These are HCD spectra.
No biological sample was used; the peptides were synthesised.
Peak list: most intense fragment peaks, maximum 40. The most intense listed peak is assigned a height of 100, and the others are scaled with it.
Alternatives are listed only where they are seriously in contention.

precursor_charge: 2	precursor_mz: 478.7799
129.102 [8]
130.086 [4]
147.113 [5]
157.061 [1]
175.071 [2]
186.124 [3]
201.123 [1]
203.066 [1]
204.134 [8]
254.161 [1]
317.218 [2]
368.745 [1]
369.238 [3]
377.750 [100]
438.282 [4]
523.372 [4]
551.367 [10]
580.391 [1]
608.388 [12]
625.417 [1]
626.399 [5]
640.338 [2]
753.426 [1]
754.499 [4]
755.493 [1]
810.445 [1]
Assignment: SDPRIALGK (very high)
Mods: none | Calculated monoisotopic mass: 955.5451 Da
Marked peaks: 129.102 is y1-H2O, 130.086 is y1-NH3, 147.113 is y1, 175.071 is a2, 186.124 is y2-H2O, 203.066 is b2, 204.134 is y2, 254.161 is int. PR, 317.218 is y3, 369.238 is y7-NH3²⁺, 377.750 is y7²⁺, 438.282 is int. PRIA, 551.367 is int. PRIAL, 608.388 is int. PRIALG, 640.338 is b6, 753.426 is b7, 754.499 is y7, 810.445 is b8